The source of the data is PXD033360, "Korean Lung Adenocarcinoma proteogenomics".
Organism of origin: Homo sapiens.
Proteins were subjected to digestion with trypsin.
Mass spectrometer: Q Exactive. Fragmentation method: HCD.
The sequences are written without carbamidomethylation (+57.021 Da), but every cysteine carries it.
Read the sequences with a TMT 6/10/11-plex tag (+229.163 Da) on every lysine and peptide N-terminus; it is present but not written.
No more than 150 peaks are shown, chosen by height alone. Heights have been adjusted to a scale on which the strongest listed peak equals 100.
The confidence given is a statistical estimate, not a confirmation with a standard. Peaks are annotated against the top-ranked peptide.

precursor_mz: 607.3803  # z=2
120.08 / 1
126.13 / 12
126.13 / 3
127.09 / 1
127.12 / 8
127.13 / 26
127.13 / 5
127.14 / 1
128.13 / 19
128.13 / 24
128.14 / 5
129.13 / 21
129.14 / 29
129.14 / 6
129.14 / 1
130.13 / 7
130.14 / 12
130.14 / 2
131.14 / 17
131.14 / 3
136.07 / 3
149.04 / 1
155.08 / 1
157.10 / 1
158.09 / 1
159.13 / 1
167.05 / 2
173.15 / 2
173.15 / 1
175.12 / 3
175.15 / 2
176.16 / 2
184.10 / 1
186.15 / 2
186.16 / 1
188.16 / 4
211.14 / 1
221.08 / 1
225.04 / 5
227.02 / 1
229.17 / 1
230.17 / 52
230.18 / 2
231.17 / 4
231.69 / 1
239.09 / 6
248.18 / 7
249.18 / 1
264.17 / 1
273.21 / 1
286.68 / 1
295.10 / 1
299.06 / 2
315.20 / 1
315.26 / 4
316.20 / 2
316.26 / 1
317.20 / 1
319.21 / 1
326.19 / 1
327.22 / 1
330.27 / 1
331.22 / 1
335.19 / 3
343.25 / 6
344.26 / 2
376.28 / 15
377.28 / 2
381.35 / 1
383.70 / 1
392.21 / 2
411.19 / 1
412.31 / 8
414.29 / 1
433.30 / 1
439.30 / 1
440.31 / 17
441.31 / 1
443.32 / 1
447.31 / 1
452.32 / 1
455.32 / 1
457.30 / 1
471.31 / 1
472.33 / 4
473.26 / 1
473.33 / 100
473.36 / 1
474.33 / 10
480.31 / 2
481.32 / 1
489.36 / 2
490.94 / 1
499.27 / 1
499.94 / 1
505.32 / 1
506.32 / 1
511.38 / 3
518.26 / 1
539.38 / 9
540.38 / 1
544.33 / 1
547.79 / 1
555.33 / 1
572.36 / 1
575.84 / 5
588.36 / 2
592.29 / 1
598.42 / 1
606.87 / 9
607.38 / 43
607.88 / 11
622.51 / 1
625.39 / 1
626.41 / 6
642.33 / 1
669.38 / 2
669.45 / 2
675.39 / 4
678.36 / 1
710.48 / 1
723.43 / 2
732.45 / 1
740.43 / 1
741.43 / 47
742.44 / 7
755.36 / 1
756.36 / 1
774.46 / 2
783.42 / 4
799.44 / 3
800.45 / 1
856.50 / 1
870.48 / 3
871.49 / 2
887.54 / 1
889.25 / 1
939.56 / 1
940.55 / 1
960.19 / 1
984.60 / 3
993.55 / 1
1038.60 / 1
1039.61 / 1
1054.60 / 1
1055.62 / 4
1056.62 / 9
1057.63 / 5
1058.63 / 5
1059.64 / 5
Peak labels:
| m/z | ion |
|---|---|
| 126.13 | reporter |
| 126.13 | reporter |
| 127.12 | reporter |
| 127.13 | reporter |
| 127.13 | reporter |
| 127.14 | reporter |
| 128.13 | reporter |
| 128.13 | reporter |
| 128.14 | reporter |
| 129.13 | reporter |
| 129.14 | reporter |
| 129.14 | reporter |
| 129.14 | reporter |
| 130.13 | reporter |
| 130.14 | reporter |
| 130.14 | reporter |
| 131.14 | reporter |
| 131.14 | reporter |
| 230.17 | whole tag |
| 231.17 | whole tag 13C |
| 327.22 | b1 |
| 376.28 | y1 |
| 377.28 | y1 13C |
| 412.31 | a2 |
| 440.31 | b2 |
| 441.31 | b2 13C |
| 455.32 | y2-H2O |
| 473.33 | y2 |
| 474.33 | y2 13C |
| 511.38 | a3 |
| 539.38 | b3 |
| 540.38 | b3 13C |
| 588.36 | y3 |
| 607.38 | prec^2+ |
| 607.88 | prec^2+ 13C |
| 626.41 | b4 |
| 675.39 | y4 |
| 723.43 | b5-H2O |
| 741.43 | b5 |
| 742.44 | b5 13C |
| 774.46 | y5 |
| 887.54 | y6 |
Interpretation: PLVSDPK (98%)
Mods: only the fixed ones; Precursor mass error: -1.9 ppm; Cleavages seen: 6 of 6; Neutral mass: 1212.746 Da; Cleavage: one end was not made by the enzyme; Residues the ladder does not order: none